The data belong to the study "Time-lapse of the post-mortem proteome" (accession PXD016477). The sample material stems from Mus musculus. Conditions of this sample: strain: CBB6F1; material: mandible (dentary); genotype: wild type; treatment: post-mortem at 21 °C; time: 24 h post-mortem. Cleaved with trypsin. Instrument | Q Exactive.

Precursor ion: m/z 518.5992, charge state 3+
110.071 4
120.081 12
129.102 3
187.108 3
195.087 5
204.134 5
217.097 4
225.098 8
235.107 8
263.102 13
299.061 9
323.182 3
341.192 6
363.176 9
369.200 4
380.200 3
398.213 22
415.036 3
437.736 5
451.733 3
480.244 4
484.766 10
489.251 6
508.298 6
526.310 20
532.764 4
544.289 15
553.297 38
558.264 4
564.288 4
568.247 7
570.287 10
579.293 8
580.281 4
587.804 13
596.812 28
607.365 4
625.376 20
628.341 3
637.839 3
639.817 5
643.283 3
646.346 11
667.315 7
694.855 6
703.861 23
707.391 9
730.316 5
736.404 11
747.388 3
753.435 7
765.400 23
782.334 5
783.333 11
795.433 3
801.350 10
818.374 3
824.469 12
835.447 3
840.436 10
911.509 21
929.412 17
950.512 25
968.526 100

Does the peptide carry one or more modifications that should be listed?
The answer is no.

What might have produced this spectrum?
1. FDVSHGSAQVKGHGK: 0.99

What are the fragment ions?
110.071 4 immonium H
120.081 12 immonium F
129.102 3 y(1)-H2O
187.108 3 y(2)-NH3
195.087 5 internal-HG
204.134 5 y(2)
217.097 4 unknown
225.098 8 internal-SH
235.107 8 a(2)
263.102 13 b(2)
299.061 9 unknown
323.182 3 y(3)-H2O
341.192 6 y(3)
363.176 9 unknown
369.200 4 unknown
380.200 3 unknown
398.213 22 y(4)
415.036 3 unknown
437.736 5 unknown
451.733 3 unknown
480.244 4 unknown
484.766 10 y(10) 2+
489.251 6 unknown
508.298 6 unknown
526.310 20 y(5)
532.764 4 unknown
544.289 15 y(11)-H2O 2+
553.297 38 y(11) 2+
558.264 4 unknown
564.288 4 unknown
568.247 7 b(5)-H2O
570.287 10 unknown
579.293 8 unknown
580.281 4 unknown
587.804 13 y(12)-H2O 2+
596.812 28 y(12) 2+
607.365 4 unknown
625.376 20 y(6)
628.341 3 unknown
637.839 3 unknown
639.817 5 unknown
643.283 3 b(6)
646.346 11 y(13) 2+
667.315 7 b(13)-NH3 2+
694.855 6 y(14)-H2O 2+
703.861 23 y(14) 2+
707.391 9 unknown
730.316 5 b(7)
736.404 11 y(7)-NH3
747.388 3 unknown
753.435 7 y(7)
765.400 23 unknown
782.334 5 unknown
783.333 11 unknown
795.433 3 unknown
801.350 10 b(8)
818.374 3 unknown
824.469 12 y(8)
835.447 3 unknown
840.436 10 unknown
911.509 21 y(9)
929.412 17 b(9)
950.512 25 y(10)-H2O
968.526 100 y(10)

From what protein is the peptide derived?
Hemoglobin subunit alpha (Hba, P01942), residues 47 to 61 (not unique: other genes encoding it, 7).

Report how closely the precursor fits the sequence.
The calculated m/z equals 518.5988; accordingly, the error equals +0.7 ppm.

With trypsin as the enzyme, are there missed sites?
1, namely after K11.